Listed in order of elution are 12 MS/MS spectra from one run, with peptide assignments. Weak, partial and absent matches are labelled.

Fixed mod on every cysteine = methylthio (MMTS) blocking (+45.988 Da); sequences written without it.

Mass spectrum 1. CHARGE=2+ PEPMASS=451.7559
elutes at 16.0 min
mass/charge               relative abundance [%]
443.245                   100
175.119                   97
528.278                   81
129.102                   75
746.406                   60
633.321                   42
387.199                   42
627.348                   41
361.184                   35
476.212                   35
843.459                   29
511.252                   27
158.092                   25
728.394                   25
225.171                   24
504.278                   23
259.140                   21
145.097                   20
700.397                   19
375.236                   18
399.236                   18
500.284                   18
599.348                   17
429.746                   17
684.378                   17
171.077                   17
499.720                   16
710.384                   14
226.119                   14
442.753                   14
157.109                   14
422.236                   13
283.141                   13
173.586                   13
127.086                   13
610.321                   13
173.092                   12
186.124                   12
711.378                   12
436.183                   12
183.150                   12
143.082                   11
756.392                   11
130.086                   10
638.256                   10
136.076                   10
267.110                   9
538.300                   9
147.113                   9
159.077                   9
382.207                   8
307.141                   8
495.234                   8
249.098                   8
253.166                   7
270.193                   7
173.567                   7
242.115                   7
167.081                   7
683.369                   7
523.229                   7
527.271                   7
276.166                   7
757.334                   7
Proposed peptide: RLEEVTR (confident, 99%)
Formula: C37H67N13O13
Matched peaks:
157.109: y1-H2O+
158.092: y1-NH3+
175.119: y1+
253.166: b2-NH3+
259.140: y2-NH3+
270.193: b2+
276.166: y2+
375.236: y3+
382.207: b3-NH3+
399.236: b3+
442.753: p-H2O++
443.245: p-NH3++
500.284: a4+
504.278: y4+
511.252: b4-NH3+
528.278: b4+
599.348: a5+
610.321: b5-NH3+
627.348: b5+
633.321: y5+
700.397: a6+
710.384: b6-H2O+
728.394: b6+
746.406: y6+

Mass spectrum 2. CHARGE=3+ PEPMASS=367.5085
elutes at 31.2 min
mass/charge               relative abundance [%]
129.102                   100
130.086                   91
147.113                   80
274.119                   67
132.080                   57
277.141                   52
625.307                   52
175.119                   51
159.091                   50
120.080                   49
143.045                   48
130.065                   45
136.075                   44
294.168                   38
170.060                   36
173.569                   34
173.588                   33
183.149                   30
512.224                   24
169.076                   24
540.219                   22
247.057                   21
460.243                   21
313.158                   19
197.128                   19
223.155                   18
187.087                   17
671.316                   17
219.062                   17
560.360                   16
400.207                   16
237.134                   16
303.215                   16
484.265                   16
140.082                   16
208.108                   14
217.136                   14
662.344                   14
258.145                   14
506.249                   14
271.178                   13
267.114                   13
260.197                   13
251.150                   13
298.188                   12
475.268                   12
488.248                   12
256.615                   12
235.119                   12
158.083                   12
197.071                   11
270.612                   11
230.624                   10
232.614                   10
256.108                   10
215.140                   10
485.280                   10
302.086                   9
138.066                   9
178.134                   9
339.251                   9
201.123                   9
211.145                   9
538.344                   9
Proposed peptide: DWHRPCLK (confident, 99%)
Formula: C48H73N15O11S2 | From protein: Cysteine-rich protein 1 (Crip1, P63254)
Matched peaks:
129.102: y1-H2O+
130.086: y1-NH3+
147.113: y1+
159.091: imm. W
260.197: y2+
274.119: a2+
400.207: y6++
506.249: y4+
540.219: internal-HRPC
662.344: y5+

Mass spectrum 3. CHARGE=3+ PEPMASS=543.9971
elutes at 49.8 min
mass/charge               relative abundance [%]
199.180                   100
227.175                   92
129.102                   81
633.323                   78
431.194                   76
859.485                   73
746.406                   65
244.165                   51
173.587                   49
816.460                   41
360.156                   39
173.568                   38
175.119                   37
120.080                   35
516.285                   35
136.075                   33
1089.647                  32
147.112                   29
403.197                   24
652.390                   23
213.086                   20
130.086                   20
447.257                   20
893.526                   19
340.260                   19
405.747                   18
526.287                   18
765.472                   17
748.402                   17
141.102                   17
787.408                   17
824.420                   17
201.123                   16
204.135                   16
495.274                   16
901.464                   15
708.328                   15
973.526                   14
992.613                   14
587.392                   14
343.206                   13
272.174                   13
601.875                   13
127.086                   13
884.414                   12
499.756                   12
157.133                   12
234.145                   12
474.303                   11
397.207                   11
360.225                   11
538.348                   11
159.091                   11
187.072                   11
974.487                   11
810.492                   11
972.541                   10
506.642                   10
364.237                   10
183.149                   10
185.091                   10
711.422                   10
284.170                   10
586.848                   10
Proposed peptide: LKGELPVQINHILR (fairly confident, 90%)
Formula: C74H128N22O19 | From protein: Prominin-2 (Prom2, Q3UUY6)
Matched peaks:
141.102: b3-H2O++
175.119: y1+
360.225: b7-H2O++
538.348: y4+
601.875: y10++
652.390: y5+
765.472: y6+
893.526: y7+
992.613: y8+
1089.647: y9+
Likely co-fragmented peptide: ILIIGESGVGK [z=2] - y1+ 147.112, y2+ 204.135, b2+ 227.175, b3+ 340.260, y5+ 447.257, y7+ 633.323, y8+ 746.406, y9+ 859.485

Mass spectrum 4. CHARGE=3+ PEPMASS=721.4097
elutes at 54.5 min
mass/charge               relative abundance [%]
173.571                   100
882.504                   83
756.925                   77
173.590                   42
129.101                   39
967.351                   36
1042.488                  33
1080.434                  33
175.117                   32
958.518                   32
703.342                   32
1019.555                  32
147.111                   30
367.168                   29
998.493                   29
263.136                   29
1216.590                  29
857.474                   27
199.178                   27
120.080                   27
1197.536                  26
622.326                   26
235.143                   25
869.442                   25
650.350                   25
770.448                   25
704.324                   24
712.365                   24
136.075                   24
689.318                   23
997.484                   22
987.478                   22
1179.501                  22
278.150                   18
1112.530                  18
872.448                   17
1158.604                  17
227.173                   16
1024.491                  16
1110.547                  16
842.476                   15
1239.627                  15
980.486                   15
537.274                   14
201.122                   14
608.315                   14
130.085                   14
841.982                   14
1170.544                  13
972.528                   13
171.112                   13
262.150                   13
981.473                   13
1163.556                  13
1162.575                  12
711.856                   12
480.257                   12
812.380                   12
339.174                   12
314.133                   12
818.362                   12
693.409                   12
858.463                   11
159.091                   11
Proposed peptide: SAAHIGLPPVTVHPGQALQLR (fairly confident, 90%)
Formula: C97H160N30O26 | From protein: NHL repeat-containing protein 2 (Nhlrc2, Q8BZW8)
Matched peaks:
175.117: y1+
339.174: a4+
367.168: b4+
480.257: b5+
537.274: b6+
650.350: b7+
756.925: y14++
841.982: y16++
842.476: y16++ 13C
882.504: y8+
958.518: y18-NH3++
1019.555: y9+

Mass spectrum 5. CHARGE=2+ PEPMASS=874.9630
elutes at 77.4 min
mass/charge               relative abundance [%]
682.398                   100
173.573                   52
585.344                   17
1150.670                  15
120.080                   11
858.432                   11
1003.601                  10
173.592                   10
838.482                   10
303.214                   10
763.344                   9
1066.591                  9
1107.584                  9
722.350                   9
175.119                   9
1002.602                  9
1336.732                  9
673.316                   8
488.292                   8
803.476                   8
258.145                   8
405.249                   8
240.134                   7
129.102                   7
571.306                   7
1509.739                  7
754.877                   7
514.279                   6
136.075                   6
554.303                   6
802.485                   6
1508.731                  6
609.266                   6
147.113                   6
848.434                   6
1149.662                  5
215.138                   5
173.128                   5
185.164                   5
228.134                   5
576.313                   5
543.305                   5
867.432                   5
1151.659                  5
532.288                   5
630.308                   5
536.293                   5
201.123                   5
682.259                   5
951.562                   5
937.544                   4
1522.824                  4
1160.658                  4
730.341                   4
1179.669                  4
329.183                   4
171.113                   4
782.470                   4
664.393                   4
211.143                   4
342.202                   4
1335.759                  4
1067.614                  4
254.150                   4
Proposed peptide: INGEWFSILLASDKR (fairly confident, 90%)
Formula: C80H125N21O23 | From protein: Major urinary protein 4 (Mup4, P11590)
Matched peaks:
120.080: imm. F
175.119: y1+
228.134: b2+
303.214: y2+
576.313: y5+
802.485: y7+
1002.602: y9+
1003.601: y9+ 13C
1149.662: y10+
1335.759: y11+

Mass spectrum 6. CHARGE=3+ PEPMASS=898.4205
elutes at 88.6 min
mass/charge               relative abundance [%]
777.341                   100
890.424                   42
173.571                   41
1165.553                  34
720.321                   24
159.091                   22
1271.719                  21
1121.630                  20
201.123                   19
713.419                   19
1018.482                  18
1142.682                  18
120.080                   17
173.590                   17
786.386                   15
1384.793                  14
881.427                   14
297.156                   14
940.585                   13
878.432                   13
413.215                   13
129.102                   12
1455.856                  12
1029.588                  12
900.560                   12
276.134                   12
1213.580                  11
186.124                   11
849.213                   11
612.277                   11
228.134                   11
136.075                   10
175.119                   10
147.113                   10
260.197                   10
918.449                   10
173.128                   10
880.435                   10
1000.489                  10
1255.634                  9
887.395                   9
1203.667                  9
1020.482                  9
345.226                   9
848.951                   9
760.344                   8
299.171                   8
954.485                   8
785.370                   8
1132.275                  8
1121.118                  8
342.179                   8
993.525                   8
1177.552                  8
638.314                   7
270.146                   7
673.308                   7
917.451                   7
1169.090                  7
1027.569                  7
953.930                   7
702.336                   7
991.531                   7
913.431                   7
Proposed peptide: ITGTNAEVMPAQWEFQIGPCEGIR (fairly confident, 90%)
Formula: C117H181N31O36S3 | From protein: Glutamine synthetase (Glul, P15105)
Matched peaks:
120.080: imm. F
159.091: imm. W
175.119: y1+
297.156: internal-PAQ
299.171: internal-QIG
345.226: y3+
612.277: internal-PAQWE
720.321: y6+
777.341: y7+
890.424: y8+
917.451: b9+
1018.482: y9+
1165.553: y10+
1213.580: b12+

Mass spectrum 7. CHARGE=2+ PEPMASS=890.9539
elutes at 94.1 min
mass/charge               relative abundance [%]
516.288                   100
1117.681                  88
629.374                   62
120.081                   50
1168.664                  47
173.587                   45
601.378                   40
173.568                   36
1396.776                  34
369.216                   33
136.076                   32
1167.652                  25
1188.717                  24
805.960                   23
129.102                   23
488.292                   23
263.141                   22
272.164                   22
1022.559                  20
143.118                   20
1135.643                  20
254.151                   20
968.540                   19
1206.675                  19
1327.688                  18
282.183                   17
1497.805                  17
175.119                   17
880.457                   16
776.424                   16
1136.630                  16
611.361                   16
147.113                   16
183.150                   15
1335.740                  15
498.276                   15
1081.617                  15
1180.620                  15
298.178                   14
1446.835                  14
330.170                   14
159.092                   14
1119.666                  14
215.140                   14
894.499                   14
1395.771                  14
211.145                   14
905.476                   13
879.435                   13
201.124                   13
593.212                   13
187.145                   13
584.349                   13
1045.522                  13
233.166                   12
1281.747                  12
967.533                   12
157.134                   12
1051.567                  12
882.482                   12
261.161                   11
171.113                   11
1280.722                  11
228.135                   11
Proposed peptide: SCENLAPFSTALQLLK (tentative, 60%)
Matched peaks:
120.081: imm. F
129.102: y1-H2O+
147.113: y1+
593.212: b5+
1117.681: y10+
1188.717: y11+

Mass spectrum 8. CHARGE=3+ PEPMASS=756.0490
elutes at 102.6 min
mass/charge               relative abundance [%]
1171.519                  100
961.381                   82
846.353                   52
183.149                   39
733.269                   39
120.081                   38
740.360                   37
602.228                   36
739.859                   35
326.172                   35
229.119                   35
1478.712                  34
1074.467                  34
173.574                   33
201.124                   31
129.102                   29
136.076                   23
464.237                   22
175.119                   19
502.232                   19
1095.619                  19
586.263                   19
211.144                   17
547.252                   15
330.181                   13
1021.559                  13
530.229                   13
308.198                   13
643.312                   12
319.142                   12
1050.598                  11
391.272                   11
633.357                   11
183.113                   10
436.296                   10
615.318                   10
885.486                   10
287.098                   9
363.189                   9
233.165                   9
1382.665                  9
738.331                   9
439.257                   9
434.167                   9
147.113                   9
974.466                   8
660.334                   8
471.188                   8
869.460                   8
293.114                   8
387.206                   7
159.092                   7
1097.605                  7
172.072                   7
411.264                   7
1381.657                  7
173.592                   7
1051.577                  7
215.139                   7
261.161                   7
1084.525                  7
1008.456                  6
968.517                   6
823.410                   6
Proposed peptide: LDGNFLKPPIPLDLMMCFR (confident, 99%)
Formula: C103H164N24O25S4 | From protein: Prolargin (Prelp, Q9JK53)
Matched peaks:
120.081: imm. F
172.072: internal-GN
175.119: y1+
183.149: internal-PI-CO
201.124: a2+
211.144: internal-PI
229.119: b2+
233.165: internal-FL-CO
261.161: internal-FL
287.098: internal-DGN
308.198: internal-PPI
319.142: internal-GNF
326.172: internal-PLD
434.167: internal-DGNF
436.296: internal-LKPP
439.257: internal-IPLD
471.188: y3+
530.229: b5-NH3+
547.252: b5+
586.263: y9++
602.228: y4+
643.312: b6-NH3+
660.334: b6+
733.269: y5+
739.859: y12++
740.360: y12++ 13C
846.353: y6+
885.486: b8+
961.381: y7+
1074.467: y8+
1095.619: b10+
1171.519: y9+
1381.657: y11+
1382.665: y11+ 13C
1478.712: y12+

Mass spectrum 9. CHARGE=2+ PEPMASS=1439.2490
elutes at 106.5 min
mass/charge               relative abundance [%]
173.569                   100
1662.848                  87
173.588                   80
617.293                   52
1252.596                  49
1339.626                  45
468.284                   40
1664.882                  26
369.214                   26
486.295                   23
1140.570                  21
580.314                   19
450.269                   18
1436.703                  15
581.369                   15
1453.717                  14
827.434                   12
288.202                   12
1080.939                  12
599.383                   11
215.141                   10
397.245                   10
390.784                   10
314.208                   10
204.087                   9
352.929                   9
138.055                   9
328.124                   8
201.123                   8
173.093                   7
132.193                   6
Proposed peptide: TIVTALPGSFLDPLLSPSLMEDYELR (fairly confident, 90%)
Formula: C131H209N29O41S | From protein: Protein EFR3 homolog A (Efr3a, Q8BG67)
Matched peaks:
173.093: internal-TA
201.123: internal-VT
215.141: b2+
288.202: y2+
314.208: b3+
397.245: b4-H2O+
468.284: b5-H2O+
486.295: b5+
580.314: y4+
581.369: b6-H2O+
599.383: b6+
617.293: internal-PGSFLD
1252.596: y10+
1339.626: y11+
1662.848: y14+

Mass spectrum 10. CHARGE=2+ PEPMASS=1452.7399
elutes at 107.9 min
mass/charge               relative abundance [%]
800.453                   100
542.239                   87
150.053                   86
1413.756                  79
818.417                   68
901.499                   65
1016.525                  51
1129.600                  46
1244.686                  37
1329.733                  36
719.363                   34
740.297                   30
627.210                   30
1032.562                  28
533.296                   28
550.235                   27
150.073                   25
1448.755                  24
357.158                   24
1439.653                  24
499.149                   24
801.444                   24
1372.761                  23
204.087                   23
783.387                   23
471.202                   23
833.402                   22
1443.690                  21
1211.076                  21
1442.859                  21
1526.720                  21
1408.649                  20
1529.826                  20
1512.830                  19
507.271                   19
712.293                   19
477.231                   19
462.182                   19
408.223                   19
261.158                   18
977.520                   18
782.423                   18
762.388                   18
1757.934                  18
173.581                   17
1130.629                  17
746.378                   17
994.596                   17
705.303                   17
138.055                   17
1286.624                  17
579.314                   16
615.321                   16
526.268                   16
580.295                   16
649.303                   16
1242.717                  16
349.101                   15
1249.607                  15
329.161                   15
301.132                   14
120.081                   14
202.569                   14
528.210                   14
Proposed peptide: FMCAQLPNPVLDSISIIDTPGILSGEK (fairly confident, 90%)
Formula: C128H210N30O40S3 | From protein: EH domain-containing protein 1 (Ehd1, Q9WVK4)
Matched peaks:
120.081: imm. F
349.101: internal-CAQ
408.223: internal-PNPV
462.182: internal-CAQL
499.149: b4+
533.296: y5+
627.210: b5+
740.297: b6+
800.453: y8+
901.499: y9+
1016.525: y10+
1129.600: y11+
1130.629: y22-H2O++
1242.717: y12+
1329.733: y13+
1512.830: y15-NH3+
1529.826: y15+
1757.934: y17+

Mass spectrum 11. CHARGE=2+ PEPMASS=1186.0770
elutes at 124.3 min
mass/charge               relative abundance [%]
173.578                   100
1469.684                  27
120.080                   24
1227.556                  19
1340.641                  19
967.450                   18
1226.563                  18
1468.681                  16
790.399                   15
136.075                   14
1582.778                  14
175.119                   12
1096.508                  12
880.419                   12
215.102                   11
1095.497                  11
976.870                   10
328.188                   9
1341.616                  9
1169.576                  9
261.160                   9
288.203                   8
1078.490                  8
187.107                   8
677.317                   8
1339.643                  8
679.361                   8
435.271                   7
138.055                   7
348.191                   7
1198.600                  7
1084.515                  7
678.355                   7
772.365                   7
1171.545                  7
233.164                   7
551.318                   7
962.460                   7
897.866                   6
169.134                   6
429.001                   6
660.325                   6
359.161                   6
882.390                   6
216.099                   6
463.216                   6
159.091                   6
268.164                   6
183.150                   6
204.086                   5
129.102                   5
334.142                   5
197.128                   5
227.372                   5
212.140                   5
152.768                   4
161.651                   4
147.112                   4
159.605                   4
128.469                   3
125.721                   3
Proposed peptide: DVLFSDLIELMQSSDQDFLR (confident, 99%)
Formula: C104H163N25O36S | From protein: Unconventional myosin-If (Myo1f, P70248)
Matched peaks:
120.080: imm. F
175.119: y1+
187.107: a2+
215.102: b2+
288.203: y2+
328.188: b3+
348.191: internal-LFS
435.271: y3+
463.216: internal-LFSD
677.317: b6+
678.355: y5+
790.399: b7+
880.419: y7+
967.450: y8+
1078.490: y9-NH3+
1095.497: y9+
1096.508: y9+ 13C
1226.563: y10+
1227.556: y10+ 13C
1339.643: y11+
1468.681: y12+
1469.684: y12+ 13C

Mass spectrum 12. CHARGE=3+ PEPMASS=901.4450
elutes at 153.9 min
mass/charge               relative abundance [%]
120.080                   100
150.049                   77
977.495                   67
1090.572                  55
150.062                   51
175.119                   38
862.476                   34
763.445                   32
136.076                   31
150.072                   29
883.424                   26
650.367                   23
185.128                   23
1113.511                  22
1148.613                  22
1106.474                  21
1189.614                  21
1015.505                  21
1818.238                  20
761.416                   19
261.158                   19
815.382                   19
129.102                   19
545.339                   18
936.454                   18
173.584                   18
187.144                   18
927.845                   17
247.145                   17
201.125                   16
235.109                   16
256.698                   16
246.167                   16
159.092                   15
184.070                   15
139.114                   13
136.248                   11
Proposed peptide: AIAFQDCPVDLFFVLDTSESVALR (fairly confident, 90%)
Formula: C122H188N28O37S2 | From protein: Collagen alpha-1(VI) chain (Col6a1, Q04857)
Matched peaks:
120.080: imm. F
175.119: y1+
185.128: b2+
545.339: y5+
761.416: y7+
862.476: y8+
977.495: y9+
1090.572: y10+
1106.474: b10+

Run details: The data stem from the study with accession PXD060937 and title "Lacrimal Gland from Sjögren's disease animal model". The specimen is from Mus musculus. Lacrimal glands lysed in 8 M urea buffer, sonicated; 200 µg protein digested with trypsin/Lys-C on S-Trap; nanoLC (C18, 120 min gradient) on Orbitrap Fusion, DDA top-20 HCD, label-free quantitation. The digestion used trypsin. Acquisition details: instrument Orbitrap Fusion ETD, fragmentation HCD.